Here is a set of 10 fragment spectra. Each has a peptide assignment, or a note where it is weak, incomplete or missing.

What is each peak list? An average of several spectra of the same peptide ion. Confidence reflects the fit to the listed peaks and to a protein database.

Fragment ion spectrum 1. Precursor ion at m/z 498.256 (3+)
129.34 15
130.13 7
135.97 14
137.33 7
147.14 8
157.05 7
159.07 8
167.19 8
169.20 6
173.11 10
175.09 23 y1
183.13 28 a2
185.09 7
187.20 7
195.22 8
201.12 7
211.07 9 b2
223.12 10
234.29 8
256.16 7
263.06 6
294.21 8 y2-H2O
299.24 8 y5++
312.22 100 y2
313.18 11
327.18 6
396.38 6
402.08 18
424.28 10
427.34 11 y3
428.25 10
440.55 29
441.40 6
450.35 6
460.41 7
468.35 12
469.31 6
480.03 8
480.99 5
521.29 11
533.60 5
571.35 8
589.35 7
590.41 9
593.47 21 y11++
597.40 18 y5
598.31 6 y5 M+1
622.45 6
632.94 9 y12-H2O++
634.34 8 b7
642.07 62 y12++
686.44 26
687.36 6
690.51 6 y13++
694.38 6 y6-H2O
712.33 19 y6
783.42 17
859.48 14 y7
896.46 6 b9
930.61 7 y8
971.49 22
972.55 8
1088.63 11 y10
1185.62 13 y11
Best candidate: LPPPSAAFDVADHR [0.99]
Elemental formula: C67H101N19O20; Calculated monoisotopic mass: 1491.7470 Da; Stretches of unproven order: S5-A6, V10-A11

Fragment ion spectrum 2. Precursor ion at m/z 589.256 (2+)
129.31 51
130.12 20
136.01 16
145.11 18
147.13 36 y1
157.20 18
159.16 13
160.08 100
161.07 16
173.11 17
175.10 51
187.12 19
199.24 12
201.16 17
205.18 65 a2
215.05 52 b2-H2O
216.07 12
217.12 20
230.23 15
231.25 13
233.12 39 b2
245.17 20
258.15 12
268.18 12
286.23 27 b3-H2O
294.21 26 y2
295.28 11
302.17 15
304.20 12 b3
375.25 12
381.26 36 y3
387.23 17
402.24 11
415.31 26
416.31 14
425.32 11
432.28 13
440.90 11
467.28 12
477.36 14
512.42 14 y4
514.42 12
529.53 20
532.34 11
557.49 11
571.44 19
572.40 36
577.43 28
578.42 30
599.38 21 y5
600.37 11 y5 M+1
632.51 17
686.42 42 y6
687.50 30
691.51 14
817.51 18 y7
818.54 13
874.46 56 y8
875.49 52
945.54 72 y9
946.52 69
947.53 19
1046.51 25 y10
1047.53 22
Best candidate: MTAGMSSMSFK [0.99]
Elemental formula: C48H80N12O16S3; Calculated monoisotopic mass: 1176.4977 Da; Stretches of unproven order: none

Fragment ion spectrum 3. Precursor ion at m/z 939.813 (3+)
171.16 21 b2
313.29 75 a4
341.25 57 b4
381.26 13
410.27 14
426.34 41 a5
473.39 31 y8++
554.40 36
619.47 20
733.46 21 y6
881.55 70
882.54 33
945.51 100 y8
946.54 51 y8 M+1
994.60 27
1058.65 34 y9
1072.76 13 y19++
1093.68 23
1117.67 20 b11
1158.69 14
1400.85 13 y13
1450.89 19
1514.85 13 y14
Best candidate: LGGLIGYDNTLWNGSVVLPDDAPM[Oxidation]RK [0.90]
Elemental formula: C125H197N33O39S; Calculated monoisotopic mass: 2816.4167 Da; From protein: Caffeoyl-CoA O-methyltransferase 1 (CCOAOMT1, Q9XGD6); Stretches of unproven order: L1-G2, G3-L4, I5-Y7, D8-L11, G14-V17, P19-D20, D21-K26

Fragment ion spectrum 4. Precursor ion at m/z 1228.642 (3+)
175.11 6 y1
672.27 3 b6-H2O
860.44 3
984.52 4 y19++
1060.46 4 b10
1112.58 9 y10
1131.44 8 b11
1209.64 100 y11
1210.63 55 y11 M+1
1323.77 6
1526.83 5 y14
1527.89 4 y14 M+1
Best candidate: LFEDNAGEIAAVFLEPVVGN[Deamidated]AGFIPPQPGFLNALR [0.30]; LFEDNAGEIAAVFLEPVVGNAGFIPPQPGFLN[Deamidated]ALR [0.15]; LFEDNAGEIAAVFLEPVVGNAGFIPPQ[Deamidated]PGFLNALR [0.10]; another sequence or form [0.45]

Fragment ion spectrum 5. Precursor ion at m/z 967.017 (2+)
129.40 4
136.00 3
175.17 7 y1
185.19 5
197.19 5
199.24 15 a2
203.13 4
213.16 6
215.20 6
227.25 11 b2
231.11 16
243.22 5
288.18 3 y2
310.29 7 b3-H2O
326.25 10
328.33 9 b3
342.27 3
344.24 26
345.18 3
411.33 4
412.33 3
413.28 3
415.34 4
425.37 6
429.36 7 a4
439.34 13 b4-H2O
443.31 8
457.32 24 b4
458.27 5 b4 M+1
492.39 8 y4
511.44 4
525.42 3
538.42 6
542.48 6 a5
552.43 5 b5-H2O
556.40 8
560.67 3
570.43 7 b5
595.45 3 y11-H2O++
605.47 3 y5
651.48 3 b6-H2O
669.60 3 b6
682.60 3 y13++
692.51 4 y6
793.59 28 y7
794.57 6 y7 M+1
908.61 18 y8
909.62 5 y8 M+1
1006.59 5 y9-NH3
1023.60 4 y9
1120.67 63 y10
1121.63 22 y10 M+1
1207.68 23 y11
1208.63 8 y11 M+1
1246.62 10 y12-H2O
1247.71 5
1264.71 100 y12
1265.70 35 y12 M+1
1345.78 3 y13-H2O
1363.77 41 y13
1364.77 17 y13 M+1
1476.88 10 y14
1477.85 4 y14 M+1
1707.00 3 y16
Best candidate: LITELVGSPDDTSLGFLR [0.99]
Elemental formula: C86H141N21O29; Calculated monoisotopic mass: 1932.0204 Da; Stretches of unproven order: G15-F16

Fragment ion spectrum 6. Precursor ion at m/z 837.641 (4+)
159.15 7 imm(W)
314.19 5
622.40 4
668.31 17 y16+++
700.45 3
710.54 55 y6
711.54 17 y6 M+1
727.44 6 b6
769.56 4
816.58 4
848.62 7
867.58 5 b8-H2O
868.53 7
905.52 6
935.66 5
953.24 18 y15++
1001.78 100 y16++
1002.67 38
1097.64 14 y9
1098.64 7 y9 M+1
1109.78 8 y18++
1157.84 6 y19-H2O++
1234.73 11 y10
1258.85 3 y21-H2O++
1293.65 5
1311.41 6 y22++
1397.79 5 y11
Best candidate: LQEENLSAMNTDPWYSAYHYSHPPLVER [0.90]
Elemental formula: C150H215N39O47S; Calculated monoisotopic mass: 3346.5353 Da; Stretches of unproven order: L1-L6, S7-N10, T11-D12, W14-A17, Y20-H22, P23-R28

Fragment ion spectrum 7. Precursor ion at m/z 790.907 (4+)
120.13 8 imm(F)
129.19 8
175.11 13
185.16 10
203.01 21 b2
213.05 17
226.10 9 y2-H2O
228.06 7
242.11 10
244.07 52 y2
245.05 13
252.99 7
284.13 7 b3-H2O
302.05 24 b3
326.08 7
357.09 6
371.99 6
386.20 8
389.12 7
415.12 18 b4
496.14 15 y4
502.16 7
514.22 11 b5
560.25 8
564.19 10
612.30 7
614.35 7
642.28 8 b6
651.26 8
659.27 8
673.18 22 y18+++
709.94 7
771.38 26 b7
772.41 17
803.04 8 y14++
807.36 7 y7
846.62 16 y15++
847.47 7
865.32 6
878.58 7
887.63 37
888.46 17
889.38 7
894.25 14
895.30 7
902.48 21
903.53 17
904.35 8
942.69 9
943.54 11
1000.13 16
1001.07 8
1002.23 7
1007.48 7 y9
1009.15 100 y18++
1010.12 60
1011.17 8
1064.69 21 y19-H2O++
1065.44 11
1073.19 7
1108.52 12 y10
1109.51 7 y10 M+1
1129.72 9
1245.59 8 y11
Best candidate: MAVLVQEMLQ[Deamidated]PDLSFVLHTISPVDHDPK [0.70]; MAVLVQ[Deamidated]EMLQPDLSFVLHTISPVDHDPK [0.25]

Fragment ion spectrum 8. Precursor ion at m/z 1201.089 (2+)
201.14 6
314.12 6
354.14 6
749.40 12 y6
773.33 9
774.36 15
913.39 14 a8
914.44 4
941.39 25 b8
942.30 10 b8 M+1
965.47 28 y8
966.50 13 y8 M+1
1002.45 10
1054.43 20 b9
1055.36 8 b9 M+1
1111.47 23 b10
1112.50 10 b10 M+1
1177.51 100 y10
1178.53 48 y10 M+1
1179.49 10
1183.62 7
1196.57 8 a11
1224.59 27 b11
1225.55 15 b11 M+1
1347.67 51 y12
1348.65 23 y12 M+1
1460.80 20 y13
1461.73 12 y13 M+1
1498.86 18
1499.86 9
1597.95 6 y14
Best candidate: LMDIDSEHLGIPDSEYQAIVR [0.90]
Elemental formula: C104H165N27O36S; Calculated monoisotopic mass: 2400.1631 Da; From protein: Proliferating cell nuclear antigen (PCNA, Q43266); Stretches of unproven order: L1-E7, P12-D13, S14-E15, Y16-R21

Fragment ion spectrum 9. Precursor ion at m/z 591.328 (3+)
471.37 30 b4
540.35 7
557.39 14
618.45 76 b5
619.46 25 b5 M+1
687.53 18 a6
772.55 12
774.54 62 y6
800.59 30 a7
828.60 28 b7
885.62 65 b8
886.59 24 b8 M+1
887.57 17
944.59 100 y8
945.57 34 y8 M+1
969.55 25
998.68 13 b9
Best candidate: LSNRFPIGLEEQIQK [0.90]
Elemental formula: C79H130N22O24; Calculated monoisotopic mass: 1770.9628 Da; Stretches of unproven order: L1-R4, P6-I7, E10-K15

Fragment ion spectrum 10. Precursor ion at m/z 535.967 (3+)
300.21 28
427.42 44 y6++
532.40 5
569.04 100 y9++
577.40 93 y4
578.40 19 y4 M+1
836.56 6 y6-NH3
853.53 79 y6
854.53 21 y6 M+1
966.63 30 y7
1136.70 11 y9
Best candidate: QVLEGLLYLHHQR [0.90]
Elemental formula: C73H116N22O19; Calculated monoisotopic mass: 1604.8787 Da; Stretches of unproven order: Q1-E4, G5-L6, Y8-L9, H10-R13

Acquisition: Source organism: Zea mays. Precursor fragmentation: HCD. Expect fragment mass errors of up to 0.5 m/z.